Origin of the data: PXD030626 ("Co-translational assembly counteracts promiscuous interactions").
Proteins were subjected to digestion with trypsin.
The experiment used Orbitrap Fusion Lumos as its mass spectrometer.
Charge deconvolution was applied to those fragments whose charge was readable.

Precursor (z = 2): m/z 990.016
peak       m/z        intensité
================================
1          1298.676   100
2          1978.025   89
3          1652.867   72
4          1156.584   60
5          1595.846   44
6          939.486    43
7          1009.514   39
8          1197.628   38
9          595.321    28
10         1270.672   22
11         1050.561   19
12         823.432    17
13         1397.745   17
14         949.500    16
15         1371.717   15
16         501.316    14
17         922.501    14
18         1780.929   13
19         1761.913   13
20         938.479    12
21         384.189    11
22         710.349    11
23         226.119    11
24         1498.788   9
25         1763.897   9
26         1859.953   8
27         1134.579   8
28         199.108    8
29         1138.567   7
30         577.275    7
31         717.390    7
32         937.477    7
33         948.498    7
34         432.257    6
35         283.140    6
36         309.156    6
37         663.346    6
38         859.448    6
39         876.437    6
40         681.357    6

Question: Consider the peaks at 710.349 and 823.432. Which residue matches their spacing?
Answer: The gap amounts to 113.083; the matching residue is leucine or isoleucine (L/I) at residue mass 113.084.

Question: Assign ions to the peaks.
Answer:
199.108  b2
226.119  internal PQ
283.140  internal PQG
309.156  b3-18
384.189  b4
432.257  y4
595.321  y5
663.346  b7-18
681.357  b7
710.349  y6
823.432  y7
922.501  y8
939.486  y17^2
1050.561  y9
1197.628  y10
1298.676  y11
1397.745  y12
1498.788  y13
1595.846  y14
1652.867  y15
1763.897  y16-17
1780.929  y16
1859.953  y17-18

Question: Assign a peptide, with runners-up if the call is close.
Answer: TPQGPTVTFQVLDYSLGR (very high, 99%)

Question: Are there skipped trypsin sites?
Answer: Zero.